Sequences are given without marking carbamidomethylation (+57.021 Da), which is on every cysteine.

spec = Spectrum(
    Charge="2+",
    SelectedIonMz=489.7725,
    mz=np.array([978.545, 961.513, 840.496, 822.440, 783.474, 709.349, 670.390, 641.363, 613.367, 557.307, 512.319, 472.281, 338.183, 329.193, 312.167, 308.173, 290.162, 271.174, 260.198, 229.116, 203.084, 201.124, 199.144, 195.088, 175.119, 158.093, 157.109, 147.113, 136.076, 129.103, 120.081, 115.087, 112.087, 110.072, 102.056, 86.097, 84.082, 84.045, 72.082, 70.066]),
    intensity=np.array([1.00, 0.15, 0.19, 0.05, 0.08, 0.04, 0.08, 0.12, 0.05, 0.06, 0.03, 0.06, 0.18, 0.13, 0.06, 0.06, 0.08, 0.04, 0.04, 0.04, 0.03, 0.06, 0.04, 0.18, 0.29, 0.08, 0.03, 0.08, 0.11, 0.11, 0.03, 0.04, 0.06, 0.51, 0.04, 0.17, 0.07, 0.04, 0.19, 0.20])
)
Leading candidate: RLLEEYR (confidence 99%)
PTMs: none
Monoisotopic mass: 977.5294 Da
Error: +1.0 ppm
Intensity explained: 47%
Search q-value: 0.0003
Species: Streptomyces rimosus
Measured neutral mass: 977.530 Da
Peak identities: 175.119 = y1+, 338.183 = y2+, 709.349 = y5+, 822.440 = y6+, 512.319 = b4+, 641.363 = b5+, 157.109 = y1-H2O+, 158.093 = y1-NH3+, 613.367 = a5+, 978.545 = p+, 84.045 = Imm-E-H2O, 86.097 = Imm-L/I, 102.056 = Imm-E, 112.087 = Imm-R-NH3, 136.076 = Imm-Y

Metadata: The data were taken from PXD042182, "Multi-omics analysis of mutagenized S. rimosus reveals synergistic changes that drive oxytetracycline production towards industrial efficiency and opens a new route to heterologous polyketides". The sample analysed here came from Streptomyces rimosus subsp. rimosus. Conditions of this sample: material: cells. Protease: trypsin. MS used: Q Exactive HF. Where isotope peaks gave a fragment's charge, it was converted to its singly charged m/z.